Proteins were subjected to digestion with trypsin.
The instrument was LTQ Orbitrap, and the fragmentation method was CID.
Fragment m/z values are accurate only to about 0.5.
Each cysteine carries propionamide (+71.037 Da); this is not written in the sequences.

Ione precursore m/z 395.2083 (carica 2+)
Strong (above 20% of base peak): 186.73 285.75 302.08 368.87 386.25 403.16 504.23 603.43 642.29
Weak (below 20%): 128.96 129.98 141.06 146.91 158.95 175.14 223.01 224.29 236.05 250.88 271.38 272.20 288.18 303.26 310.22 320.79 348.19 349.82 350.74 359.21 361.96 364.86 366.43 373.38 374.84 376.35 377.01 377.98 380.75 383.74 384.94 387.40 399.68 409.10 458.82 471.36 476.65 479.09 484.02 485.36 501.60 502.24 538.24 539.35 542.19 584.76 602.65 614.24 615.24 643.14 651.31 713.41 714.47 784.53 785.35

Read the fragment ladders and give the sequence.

Precursor m/z 395.2083, charge 2+, neutral mass 788.402 Da.

The y series goes from the C-terminus, and its starting value is water plus a proton (19.018):
y1 175.14: +156.12 = R
y2 288.18: +113.04 = L/I
y3 403.16: +114.98 = D
y4 504.23: +101.07 = T
y5 603.43: +99.20 = V
What remains between the final y ion and the whole peptide (MH+)? 185.98 = possibly W, or A + D, or E + G, or S + V

Beginning at a proton (1.007), read the b ions from the N-terminus:
b 186.73: +185.72 = possibly W, or A + D, or E + G, or S + V
b 502.24: +315.51 = possibly E + W
b 615.24: +113.00 = L/I
Last b ion to MH+ minus water: 156.16 = R

Reading, N- to C-terminus: [185.72 Da]VTDLR (unresolved stretches are given as masses). L stands for leucine or isoleucine, which have the same mass.

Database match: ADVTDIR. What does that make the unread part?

Gap 185.72 -> AD (186.064)
The whole peptide comes to 788.403 Da, against 788.402 measured.

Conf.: near certain, 99%
Matched peaks: 158.95 [a2]; 175.14 [y1]; 186.73 [b2]; 288.18 [y2]; 302.08 [y5++]; 386.25 [precursor-H2O++]; 403.16 [y3]; 502.24 [b5]; 504.23 [y4]; 603.43 [y5]; 615.24 [b6]